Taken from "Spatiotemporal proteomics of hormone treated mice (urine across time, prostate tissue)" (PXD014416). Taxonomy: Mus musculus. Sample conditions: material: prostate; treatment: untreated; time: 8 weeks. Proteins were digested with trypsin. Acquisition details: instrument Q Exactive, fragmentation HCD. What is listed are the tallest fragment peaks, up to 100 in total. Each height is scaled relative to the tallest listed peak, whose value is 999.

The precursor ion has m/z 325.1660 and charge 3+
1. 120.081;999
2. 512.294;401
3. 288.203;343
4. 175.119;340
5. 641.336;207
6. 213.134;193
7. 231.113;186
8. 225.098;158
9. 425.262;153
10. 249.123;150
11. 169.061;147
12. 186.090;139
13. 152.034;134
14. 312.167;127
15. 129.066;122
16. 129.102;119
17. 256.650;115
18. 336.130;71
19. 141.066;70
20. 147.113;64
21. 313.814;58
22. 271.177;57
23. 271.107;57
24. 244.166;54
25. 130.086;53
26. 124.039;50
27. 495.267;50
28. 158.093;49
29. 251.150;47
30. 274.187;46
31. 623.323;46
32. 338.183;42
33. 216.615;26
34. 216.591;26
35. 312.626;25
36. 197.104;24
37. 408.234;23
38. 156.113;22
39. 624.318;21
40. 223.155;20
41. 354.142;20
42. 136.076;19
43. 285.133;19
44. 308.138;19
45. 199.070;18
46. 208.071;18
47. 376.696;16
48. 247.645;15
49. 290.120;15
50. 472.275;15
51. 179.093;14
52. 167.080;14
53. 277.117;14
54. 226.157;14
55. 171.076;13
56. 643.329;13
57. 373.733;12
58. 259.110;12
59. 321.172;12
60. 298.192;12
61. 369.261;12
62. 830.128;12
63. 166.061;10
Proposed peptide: GQFESHLR
Probability: 99%
Modified residues: none | Chemical formula: C42H64N14O13 | Precursor mass error: -1.6 ppm | Explained intensity: 74% | Bond coverage: 6 of 7 | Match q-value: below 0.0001 | Source protein: Acid ceramidase (Asah1, Q9WV54) | Residues: 378-385 | Order not fixed by the main ion series: G1-Q2
What each peak is: 120.081 (F immonium) | 512.294 (y4) | 288.203 (y2) | 175.119 (y1) | 641.336 (y5) | 213.134 (y3^2) | 225.098 (int. SH) | 425.262 (y3) | 249.123 (int. FE-28) | 169.061 (b2-17) | 186.090 (b2) | 312.167 (y5-18^2) | 256.650 (y4^2) | 336.130 (int. ESH-18) | 271.177 (y2-17) | 495.267 (y4-17) | 158.093 (a2) | 251.150 (int. HL) | 623.323 (y5-18) | 338.183 (int. SHL) | 197.104 (int. SH-28) | 408.234 (y3-17) | 223.155 (int. HL-28) | 354.142 (int. ESH) | 247.645 (y4-18^2) | 277.117 (int. FE) | 259.110 (int. FE-18) | 321.172 (y5^2)